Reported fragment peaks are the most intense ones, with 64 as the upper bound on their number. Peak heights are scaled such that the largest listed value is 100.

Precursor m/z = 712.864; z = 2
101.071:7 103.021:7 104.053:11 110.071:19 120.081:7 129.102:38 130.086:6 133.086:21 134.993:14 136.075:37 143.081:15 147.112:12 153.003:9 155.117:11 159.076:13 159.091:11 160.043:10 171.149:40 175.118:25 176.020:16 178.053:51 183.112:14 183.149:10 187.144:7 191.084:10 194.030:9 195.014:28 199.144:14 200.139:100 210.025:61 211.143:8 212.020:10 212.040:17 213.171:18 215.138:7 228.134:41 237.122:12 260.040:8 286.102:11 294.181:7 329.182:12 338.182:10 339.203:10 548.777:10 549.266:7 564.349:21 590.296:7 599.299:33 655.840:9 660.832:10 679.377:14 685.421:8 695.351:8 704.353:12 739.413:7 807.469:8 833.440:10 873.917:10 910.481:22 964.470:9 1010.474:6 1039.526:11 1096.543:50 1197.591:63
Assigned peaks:
- y1, 175.118
- y2, 338.182
- y4, 564.349
- y5, 679.377
- y6, 807.469
- y7, 910.481
- y8, 1039.526
- y9, 1096.543
- y9^2, 548.777
- y10, 1197.591
- y10^2, 599.299
- y11^2, 655.840
- b2, 228.134
- b3, 329.182
- y10-H2O^2, 590.296
- a2, 200.139
- parent-NH3^2, 704.353
- int TG, 159.076
- int LT-CO, 187.144
- int LT, 215.138
- immonium Y, 136.075
Best candidate: NLTGECKDLIYR - 99%
Modified residues: none | Elemental formula: C61H101N17O20S | Calculated monoisotopic mass: 1423.7129 Da | Matched intensity: 45% | Species: Mus musculus

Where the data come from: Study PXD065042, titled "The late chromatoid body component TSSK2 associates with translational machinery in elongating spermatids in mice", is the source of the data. This one is from Mus musculus. Digestion enzyme: trypsin. The instrument was Q Exactive HF, and the fragmentation method was HCD.